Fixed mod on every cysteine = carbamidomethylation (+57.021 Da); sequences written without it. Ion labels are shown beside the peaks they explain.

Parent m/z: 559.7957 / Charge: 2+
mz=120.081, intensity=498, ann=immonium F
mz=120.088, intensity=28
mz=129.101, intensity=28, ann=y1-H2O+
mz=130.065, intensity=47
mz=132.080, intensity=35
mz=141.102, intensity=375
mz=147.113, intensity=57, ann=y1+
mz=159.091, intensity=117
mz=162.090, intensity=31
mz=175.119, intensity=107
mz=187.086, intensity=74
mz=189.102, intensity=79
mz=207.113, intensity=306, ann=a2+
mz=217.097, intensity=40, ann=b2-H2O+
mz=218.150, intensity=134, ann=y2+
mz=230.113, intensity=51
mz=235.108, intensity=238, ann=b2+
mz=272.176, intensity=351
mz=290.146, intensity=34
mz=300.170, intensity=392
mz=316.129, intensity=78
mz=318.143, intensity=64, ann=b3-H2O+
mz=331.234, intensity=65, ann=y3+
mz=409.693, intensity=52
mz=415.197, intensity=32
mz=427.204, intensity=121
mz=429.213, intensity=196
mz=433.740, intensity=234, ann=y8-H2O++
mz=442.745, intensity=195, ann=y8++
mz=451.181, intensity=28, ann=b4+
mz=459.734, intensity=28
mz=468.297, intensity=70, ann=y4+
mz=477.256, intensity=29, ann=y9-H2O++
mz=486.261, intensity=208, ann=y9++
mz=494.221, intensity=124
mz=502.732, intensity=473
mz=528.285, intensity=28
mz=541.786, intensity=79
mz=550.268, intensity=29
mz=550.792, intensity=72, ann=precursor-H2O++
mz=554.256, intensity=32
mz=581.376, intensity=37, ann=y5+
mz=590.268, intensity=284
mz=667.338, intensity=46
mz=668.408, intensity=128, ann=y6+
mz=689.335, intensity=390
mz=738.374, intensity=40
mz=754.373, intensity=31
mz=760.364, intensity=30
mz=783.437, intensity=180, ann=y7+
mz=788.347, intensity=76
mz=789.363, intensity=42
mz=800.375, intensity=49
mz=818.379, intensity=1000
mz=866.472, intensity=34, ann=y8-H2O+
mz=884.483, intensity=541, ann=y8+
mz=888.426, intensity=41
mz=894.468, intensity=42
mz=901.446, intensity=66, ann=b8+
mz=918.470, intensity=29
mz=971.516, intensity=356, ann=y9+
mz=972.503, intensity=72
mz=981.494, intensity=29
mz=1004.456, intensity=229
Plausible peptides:
- FSTDSLHIAK, 99%
Formula: C50H79N13O16; Calculated mass: 1117.5768 Da; Mass error: +0.1 ppm; Explained intensity: 40%; Backbone bonds with an ion: 9 of 9; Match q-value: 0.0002; Organism: Schizosaccharomyces pombe; Measured neutral mass: 1117.577 Da

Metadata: Origin (species): Schizosaccharomyces pombe. Recorded for this sample: strain: h- cwf28-TAP::KanMX4; genotype: Cwf28 C-terminally TAP-tagged; material: tandem affinity purification eluate from cells; treatment: bait: Cwf28-TAP; medium: YE + 5S, 32 °C; extract: tandem affinity purification, tryptic digest. Digestion was done with trypsin. Fragmentation was carried out by HCD, with LTQ Orbitrap Elite as the instrument.